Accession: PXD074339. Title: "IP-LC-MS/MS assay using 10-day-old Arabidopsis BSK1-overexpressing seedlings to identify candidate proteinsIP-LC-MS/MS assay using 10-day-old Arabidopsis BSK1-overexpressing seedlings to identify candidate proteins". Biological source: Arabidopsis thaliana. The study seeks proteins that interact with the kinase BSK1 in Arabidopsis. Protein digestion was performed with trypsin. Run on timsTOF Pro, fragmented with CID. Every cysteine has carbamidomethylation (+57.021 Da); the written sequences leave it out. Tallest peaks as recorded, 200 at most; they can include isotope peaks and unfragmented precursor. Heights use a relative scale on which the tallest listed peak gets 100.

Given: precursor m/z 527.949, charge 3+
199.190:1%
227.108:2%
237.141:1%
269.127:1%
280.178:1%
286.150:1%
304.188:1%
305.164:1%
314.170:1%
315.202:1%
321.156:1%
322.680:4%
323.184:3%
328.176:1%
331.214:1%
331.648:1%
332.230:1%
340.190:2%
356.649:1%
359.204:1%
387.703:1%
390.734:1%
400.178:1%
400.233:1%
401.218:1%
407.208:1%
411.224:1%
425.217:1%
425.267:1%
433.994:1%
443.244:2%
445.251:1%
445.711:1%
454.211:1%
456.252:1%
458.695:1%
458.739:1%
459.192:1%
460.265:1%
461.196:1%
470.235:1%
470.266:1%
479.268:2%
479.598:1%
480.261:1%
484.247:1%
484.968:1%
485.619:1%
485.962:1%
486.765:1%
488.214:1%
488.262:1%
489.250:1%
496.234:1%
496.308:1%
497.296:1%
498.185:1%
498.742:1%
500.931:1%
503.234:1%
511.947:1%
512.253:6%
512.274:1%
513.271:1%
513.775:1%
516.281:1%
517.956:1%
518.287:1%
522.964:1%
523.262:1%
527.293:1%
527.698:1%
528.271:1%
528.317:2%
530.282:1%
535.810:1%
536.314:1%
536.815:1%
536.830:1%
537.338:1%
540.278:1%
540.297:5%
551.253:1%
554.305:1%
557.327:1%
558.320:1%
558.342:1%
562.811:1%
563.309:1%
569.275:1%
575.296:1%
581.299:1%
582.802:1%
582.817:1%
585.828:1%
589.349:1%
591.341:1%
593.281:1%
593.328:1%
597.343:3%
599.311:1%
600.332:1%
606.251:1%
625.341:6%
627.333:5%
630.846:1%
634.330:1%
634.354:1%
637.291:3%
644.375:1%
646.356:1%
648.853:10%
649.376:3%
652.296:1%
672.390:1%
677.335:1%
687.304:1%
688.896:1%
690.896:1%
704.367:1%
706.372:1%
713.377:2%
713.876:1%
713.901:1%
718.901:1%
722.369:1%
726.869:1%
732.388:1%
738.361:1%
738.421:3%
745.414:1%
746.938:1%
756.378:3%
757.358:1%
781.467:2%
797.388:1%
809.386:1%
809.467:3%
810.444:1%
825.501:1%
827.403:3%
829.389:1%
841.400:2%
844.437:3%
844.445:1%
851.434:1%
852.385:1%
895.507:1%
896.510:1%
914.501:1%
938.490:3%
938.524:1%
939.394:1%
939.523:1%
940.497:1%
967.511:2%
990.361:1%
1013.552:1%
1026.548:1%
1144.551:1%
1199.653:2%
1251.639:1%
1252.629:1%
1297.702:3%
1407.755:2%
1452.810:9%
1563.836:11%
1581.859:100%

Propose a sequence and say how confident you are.
ERPELLAESPERR (0.99)

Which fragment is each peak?
1581.859 (p) | 648.853 (y11 2+) | 1452.810 (y12) | 512.253 (b4) | 625.341 (b5) | 540.297 (y4-NH3) | 627.333 (y5-NH3) | 322.680 (y5 2+) | 827.403 (y7-NH3) | 738.421 (b6) | 844.437 (y7) | 597.343 (a5) | 323.184 (y5 2+ isotope) | 809.467 (b7) | 938.490 (b8) | 756.378 (y6-NH3) | 479.268 (y8 2+) | 340.190 (internal PEL) | 1199.653 (y10) | 1407.755 (b12) | 443.244 (y3-NH3) | 781.467 (a7) | 600.332 (y10 2+) | 286.150 (b2) | 939.523 (y8-H2O) | 314.170 (y5-NH3 2+) | 269.127 (b2-NH3) | 557.327 (y4) | 704.367 (b12 2+) | 535.810 (y9 2+) | 1251.639 (b11) | 536.314 (y9 2+ isotope) | 513.271 (b9 2+) | 460.265 (y3) | 940.497 (y8-NH3) | 470.266 (y8-H2O 2+)

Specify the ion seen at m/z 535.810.
m/z 535.810 is identified as y9 2+, representing the last 9 residues (LLAESPERR), charge 2+.

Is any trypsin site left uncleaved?
1, after R12.

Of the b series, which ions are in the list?
b2, b4, b5, b6, b7, b8, b9, b11 and b12.